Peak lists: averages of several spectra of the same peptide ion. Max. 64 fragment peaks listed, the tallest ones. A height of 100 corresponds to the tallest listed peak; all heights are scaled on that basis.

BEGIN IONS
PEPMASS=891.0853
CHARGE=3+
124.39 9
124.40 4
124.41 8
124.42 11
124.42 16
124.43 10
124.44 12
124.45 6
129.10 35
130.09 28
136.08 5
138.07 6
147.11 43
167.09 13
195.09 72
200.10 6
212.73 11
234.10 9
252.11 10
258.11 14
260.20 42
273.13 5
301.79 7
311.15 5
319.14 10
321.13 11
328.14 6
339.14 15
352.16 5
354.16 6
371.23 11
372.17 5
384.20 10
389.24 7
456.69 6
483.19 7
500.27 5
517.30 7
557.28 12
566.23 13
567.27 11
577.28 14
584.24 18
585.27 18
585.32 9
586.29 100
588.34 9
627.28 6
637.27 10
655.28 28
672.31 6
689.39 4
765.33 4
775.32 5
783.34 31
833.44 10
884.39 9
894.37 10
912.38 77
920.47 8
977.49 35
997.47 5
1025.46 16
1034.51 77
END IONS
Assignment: HNLPHNS[+79.9663]LNFVFHGGSGSTAQEIK
Match confidence: high
PTMs: phosphorylation on S7 | Elemental formula: C114H172N35O38P | Matched intensity: 56% | Taxon: Escherichia coli | Order taken from the database: H1-N2, L3-F12, G17-S18
Interpreted peaks: {"586.29": "y12²⁺", "1034.51": "y11", "195.09": "internal-HG", "147.11": "y1", "260.20": "y2", "977.49": "y10", "129.10": "y1-H2O", "130.09": "y1-NH3", "339.14": "internal-HGGS", "577.28": "y12-H2O²⁺", "258.11": "internal-QE", "167.09": "internal-HG-CO", "371.23": "y3-H2O", "384.20": "internal-VFH", "252.11": "b2", "833.44": "y8", "588.34": "y5", "234.10": "b2-H2O", "920.47": "y9", "517.30": "y4", "389.24": "y3", "200.10": "internal-AQ", "500.27": "y4-NH3", "689.39": "y6"}

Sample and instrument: The analysed material came from Escherichia coli. Fragmentation | HCD.